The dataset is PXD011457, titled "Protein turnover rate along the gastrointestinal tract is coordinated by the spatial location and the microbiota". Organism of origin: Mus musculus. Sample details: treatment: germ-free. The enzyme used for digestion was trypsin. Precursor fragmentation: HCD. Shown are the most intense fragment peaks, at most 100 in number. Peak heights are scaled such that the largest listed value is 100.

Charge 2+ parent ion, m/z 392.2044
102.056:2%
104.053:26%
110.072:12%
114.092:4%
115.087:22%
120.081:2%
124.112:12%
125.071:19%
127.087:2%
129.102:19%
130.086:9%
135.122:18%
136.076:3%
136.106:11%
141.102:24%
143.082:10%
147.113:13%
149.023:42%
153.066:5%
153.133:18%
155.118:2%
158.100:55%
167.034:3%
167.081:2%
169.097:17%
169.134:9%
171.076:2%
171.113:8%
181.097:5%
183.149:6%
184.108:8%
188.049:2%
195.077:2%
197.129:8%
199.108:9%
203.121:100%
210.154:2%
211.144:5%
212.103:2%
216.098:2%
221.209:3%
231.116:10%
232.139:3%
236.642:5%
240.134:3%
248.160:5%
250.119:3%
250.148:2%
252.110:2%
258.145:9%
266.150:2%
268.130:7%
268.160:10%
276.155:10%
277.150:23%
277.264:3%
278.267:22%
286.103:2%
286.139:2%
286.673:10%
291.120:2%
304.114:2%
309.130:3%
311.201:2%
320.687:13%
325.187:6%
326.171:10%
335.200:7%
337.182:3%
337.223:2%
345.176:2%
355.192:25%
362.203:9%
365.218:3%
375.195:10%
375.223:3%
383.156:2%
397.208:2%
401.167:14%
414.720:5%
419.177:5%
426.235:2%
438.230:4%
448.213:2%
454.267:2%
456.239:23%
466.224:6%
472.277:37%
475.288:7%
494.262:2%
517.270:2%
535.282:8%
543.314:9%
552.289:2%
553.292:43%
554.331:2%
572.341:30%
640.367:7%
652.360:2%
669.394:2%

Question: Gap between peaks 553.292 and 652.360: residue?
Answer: Peak-to-peak difference 99.068; matches valine (V), residue mass 99.068.

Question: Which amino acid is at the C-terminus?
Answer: That is lysine (K).

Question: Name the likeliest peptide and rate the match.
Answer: MVPTSDK[Label:13C(6)]
Assignment confidence: 99%

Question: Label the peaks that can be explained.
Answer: 104.053: Imm-M | 135.122: y(1)-H2O | 136.106: y(1)-NH3 | 153.133: y(1) | 203.121: a(2) | 231.116: b(2) | 250.148: y(2)-H2O | 268.130: internal PTS-H2O | 268.160: y(2) | 277.150: y(5) 2+ | 286.103: internal TSD-H2O | 286.139: internal PTS | 304.114: internal TSD | 337.182: y(3)-H2O | 355.192: y(3) | 401.167: internal PTSD | 438.230: y(4)-H2O | 456.239: y(4) | 535.282: y(5)-H2O | 553.292: y(5) | 652.360: y(6)